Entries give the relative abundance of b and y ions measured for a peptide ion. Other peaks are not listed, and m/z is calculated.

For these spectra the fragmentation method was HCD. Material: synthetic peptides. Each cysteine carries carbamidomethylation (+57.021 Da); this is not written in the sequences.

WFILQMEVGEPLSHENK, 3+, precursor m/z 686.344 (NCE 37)
> [1369.642, 19] "y12"
> [1238.601, 13] "y11"
> [1109.559, 22] "y10"
> [1010.490, 47] "y9"
> [824.426, 100] "y7"
> [727.373, 20] "y6"
> [688.382, 8] "b5"
> [614.289, 50] "y5"
> [527.257, 37] "y4"
> [447.239, 21] "b3"
> [412.717, 22] "y7^2"
> [390.198, 6] "y3"
> [334.155, 62] "b2"
> [261.156, 16] "y2"
> [147.113, 17] "y1"

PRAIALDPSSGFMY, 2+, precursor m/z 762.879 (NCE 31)
> [1343.678, 4] "b13"
> [1212.637, 37] "b12"
> [1065.569, 42] "b11"
> [1008.547, 5] "b10"
> [921.515, 7] "b9"
> [834.483, 2] "b8"
> [788.328, 14] "y7"
> [737.430, 100] "b7"
> [672.342, 5] "b13^2"
> [622.404, 22] "b6"
> [606.822, 19] "b12^2"
> [604.244, 1] "y5"
> [533.288, 24] "b11^2"
> [509.319, 10] "b5"
> [504.777, 5] "b10^2"
> [461.261, 6] "b9^2"
> [460.190, 3] "y3"
> [438.282, 11] "b4"
> [417.745, 4] "b8^2"
> [369.219, 4] "b7^2"
> [325.198, 3] "b3"
> [313.122, 63] "y2"
> [254.161, 6] "b2"
> [182.081, 26] "y1"

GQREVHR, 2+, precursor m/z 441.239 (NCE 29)
> [707.358, 64] "b6"
> [570.299, 15] "b5"
> [540.289, 19] "y4"
> [471.231, 12] "b4"
> [412.728, 3] "y6^2"
> [354.183, 14] "b6^2"
> [348.699, 5] "y5^2"
> [342.188, 10] "b3"
> [312.178, 11] "y2"
> [186.087, 12] "b2"
> [175.119, 100] "y1"

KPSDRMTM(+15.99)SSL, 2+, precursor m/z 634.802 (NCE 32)
> [1140.502, 100] "y10"
> [1050.471, 3] "b9"
> [1043.450, 24] "y9"
> [963.439, 8] "b8"
> [956.418, 5] "y8"
> [841.391, 7] "y7"
> [816.403, 6] "b7"
> [715.356, 4] "b6"
> [570.755, 19] "y10^2"
> [569.255, 21] "b10^2"
> [525.739, 13] "b9^2"
> [482.223, 10] "b8^2"
> [453.201, 2] "y4"
> [428.214, 4] "b4"
> [226.155, 13] "b2"
> [219.134, 11] "y2"
> [132.102, 13] "y1"

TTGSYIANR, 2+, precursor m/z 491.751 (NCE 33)
> [881.448, 9] "y8"
> [780.400, 100] "y7"
> [723.378, 20] "y6"
> [636.346, 23] "y5"
> [473.283, 29] "y4"
> [360.199, 26] "y3"
> [347.156, 1] "b4"
> [289.162, 4] "y2"
> [203.103, 18] "b2"

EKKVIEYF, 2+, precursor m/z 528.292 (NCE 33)
> [890.498, 12] "b7"
> [798.440, 10] "y6"
> [727.435, 18] "b6"
> [598.392, 10] "b5"
> [485.308, 9] "b4"
> [463.771, 3] "y7^2"
> [458.192, 1] "y3"
> [445.753, 3] "b7^2"
> [386.240, 4] "b3"
> [329.150, 45] "y2"
> [258.145, 3] "b2"
> [166.086, 100] "y1"

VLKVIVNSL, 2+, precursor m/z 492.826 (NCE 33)
> [885.577, 11] "y8"
> [853.551, 10] "b8"
> [772.493, 38] "y7"
> [766.519, 13] "b7"
> [652.476, 41] "b6"
> [644.398, 2] "y6"
> [553.407, 59] "b5"
> [545.329, 3] "y5"
> [440.323, 100] "b4"
> [432.245, 5] "y4"
> [427.279, 4] "b8^2"
> [383.763, 3] "b7^2"
> [341.255, 45] "b3"
> [333.177, 15] "y3"
> [219.134, 97] "y2"
> [213.160, 52] "b2"
> [132.102, 64] "y1"

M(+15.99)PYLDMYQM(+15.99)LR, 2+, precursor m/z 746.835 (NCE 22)
> [1345.628, 10] "y10"
> [1318.552, 5] "b10"
> [1248.575, 35] "y9"
> [1205.468, 4] "b9"
> [1085.512, 52] "y8"
> [1058.432, 5] "b8"
> [972.428, 100] "y7"
> [930.374, 7] "b7"
> [857.401, 40] "y6"
> [767.310, 11] "b6"
> [726.360, 50] "y5"
> [673.318, 19] "y10^2"
> [636.270, 18] "b5"
> [624.791, 29] "y9^2"
> [563.297, 30] "y4"
> [521.243, 36] "b4"
> [486.717, 6] "y7^2"
> [435.238, 13] "y3"
> [408.159, 31] "b3"
> [288.203, 9] "y2"
> [245.095, 35] "b2"
> [175.119, 16] "y1"

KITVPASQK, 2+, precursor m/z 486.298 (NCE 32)
> [843.493, 23] "y8"
> [825.483, 4] "b8"
> [730.409, 59] "y7"
> [629.362, 14] "y6"
> [530.293, 100] "y5"
> [442.302, 9] "b4"
> [362.203, 11] "y3"
> [275.171, 7] "y2"
> [242.186, 10] "b2"
> [147.113, 6] "y1"

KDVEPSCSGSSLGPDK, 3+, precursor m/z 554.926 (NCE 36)
> [1094.478, 6] "y11"
> [1047.441, 1] "b10"
> [1007.446, 10] "y10"
> [960.409, 3] "b9"
> [847.416, 57] "y9"
> [816.356, 8] "b7"
> [760.384, 54] "y8"
> [703.362, 27] "y7"
> [656.325, 23] "b6"
> [616.330, 29] "y6"
> [596.269, 4] "y12^2"
> [569.293, 7] "b5"
> [529.298, 28] "y5"
> [504.227, 2] "y10^2"
> [472.240, 86] "b4"
> [416.214, 100] "y4"
> [359.193, 43] "y3"
> [343.198, 11] "b3"
> [328.666, 6] "b6^2"
> [285.150, 3] "b5^2"
> [262.140, 9] "y2"
> [244.129, 15] "b2"
> [236.624, 1] "b4^2"
> [147.113, 13] "y1"

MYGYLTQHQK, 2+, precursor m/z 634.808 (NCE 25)
> [1137.569, 19] "y9"
> [1122.504, 10] "b9"
> [994.445, 6] "b8"
> [974.505, 100] "y8"
> [917.484, 19] "y7"
> [754.421, 44] "y6"
> [641.337, 41] "y5"
> [628.280, 4] "b5"
> [569.288, 52] "y9^2"
> [540.289, 4] "y4"
> [515.196, 11] "b4"
> [487.756, 60] "y8^2"
> [459.246, 4] "y7^2"
> [412.230, 14] "y3"
> [352.133, 24] "b3"
> [295.111, 26] "b2"
> [275.171, 12] "y2"
> [147.113, 14] "y1"

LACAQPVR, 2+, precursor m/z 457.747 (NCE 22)
> [801.404, 17] "y7"
> [740.376, 2] "b7"
> [730.366, 68] "y6"
> [570.336, 43] "y5"
> [544.255, 12] "b5"
> [499.299, 24] "y4"
> [416.196, 7] "b4"
> [401.205, 18] "y7^2"
> [371.240, 46] "y3"
> [365.687, 100] "y6^2"
> [345.159, 26] "b3"
> [185.128, 37] "b2"
> [175.119, 8] "y1"

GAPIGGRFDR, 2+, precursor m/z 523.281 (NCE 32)
> [917.495, 3] "y8"
> [871.442, 46] "b9"
> [820.442, 2] "y7"
> [707.358, 6] "y6"
> [609.347, 3] "b7"
> [494.770, 6] "y9^2"
> [459.251, 100] "y8^2"
> [437.214, 3] "y3"
> [410.725, 1] "y7^2"
> [396.224, 2] "b5"
> [354.183, 4] "y6^2"
> [339.203, 1] "b4"
> [290.146, 1] "y2"
> [226.119, 13] "b3"
> [175.119, 59] "y1"
> [129.066, 4] "b2"

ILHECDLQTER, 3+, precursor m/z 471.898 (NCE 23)
> [1009.477, 2] "b8"
> [881.419, 23] "b7"
> [768.334, 77] "b6"
> [761.379, 2] "y6"
> [653.308, 3] "b5"
> [650.801, 9] "y10^2"
> [646.352, 6] "y5"
> [594.259, 6] "y9^2"
> [555.766, 2] "b9^2"
> [533.268, 93] "y4"
> [505.242, 13] "b8^2"
> [493.277, 3] "b4"
> [441.213, 19] "b7^2"
> [405.209, 100] "y3"
> [384.671, 47] "b6^2"
> [364.234, 4] "b3"
> [327.157, 2] "b5^2"
> [323.680, 5] "y5^2"
> [304.162, 10] "y2"
> [267.138, 9] "y4^2"
> [227.175, 2] "b2"
> [203.108, 4] "y3^2"
> [175.119, 7] "y1"